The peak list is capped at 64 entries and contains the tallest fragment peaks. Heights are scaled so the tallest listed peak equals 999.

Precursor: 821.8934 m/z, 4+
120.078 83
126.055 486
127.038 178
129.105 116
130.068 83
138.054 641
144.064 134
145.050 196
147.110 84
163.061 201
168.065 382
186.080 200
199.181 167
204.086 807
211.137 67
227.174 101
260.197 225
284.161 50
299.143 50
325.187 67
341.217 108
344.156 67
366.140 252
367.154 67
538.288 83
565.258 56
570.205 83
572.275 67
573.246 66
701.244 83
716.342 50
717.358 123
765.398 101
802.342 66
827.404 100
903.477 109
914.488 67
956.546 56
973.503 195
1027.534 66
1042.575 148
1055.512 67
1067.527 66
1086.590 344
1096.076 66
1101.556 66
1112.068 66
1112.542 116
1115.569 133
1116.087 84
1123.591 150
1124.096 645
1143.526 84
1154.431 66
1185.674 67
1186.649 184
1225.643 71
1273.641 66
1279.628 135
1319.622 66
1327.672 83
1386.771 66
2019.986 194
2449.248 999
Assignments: y1 147.11 | y2 260.20 | y4 538.29 | y8 973.50 | y9 1086.59 | y10 1185.67 | y17 2019.99 | b2 227.17 | b3 341.22 | b12-NH3 1327.67 | a2 199.18 | HexNAc fragment 138.05 | HexNAc fragment 144.06 | HexNAc-2H2O 168.07 | HexNAc-H2O 186.08 | HexNAc 204.09 | HexHexNAc 366.14 | Y0++ 1123.59 | Y1 2449.25
Matches:
#1 LLNYNNESLVLAHQVYDIK with an N-glycan of about 1038 Da, composition not settled 90%

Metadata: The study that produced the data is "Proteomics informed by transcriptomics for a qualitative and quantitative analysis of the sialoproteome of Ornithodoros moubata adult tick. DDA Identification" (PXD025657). Sample origin: Ornithodoros moubata. Enzymatic digestion was performed using trypsin. For these measurements the instrument was TripleTOF 6600.